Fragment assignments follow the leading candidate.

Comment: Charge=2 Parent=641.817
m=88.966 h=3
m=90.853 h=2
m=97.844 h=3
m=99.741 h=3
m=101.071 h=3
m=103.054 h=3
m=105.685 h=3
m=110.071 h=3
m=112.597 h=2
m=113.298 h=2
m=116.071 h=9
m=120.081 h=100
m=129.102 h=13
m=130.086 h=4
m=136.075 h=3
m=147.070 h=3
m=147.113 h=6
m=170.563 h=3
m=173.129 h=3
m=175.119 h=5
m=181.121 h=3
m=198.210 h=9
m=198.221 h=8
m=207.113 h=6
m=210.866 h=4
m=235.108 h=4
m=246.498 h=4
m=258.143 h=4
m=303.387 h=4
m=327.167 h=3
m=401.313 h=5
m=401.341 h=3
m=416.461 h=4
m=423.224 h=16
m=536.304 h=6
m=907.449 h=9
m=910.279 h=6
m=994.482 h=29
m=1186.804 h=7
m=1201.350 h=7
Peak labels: 147.113 (y1 +K) | 423.224 (y3 +FE) | 536.304 (y4 +L) | 907.449 (y7 +DQQ) | 994.482 (y8 +S) | 129.102 (y1-H2O) | 130.086 (y1-NH3) | 258.143 (y2-H2O) | 207.113 (FS-CO internal) | 235.108 (FS internal) | 101.071 (Q immonium) | 120.081 (F immonium)
Proposed peptide: (+42.01)-VFSDQQLFEK
Match probability: 0.99
Elemental formula: C59H87N13O19 | Calculated mass: 1281.6241 Da | Protein: Hexokinase (Q26609) | Location: 2-11 | Precursor neutral mass: 1281.619 Da | Residues the ladder does not order: V1-F2, D4-Q6, F8-E9

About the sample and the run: Sample: Schistosoma mansoni. The sample: material: esophageal fragment of adult worm; time: adult, 45 days after mouse infection. The peptides come from proteins digested with trypsin. Analysis was carried out on Q Exactive HF.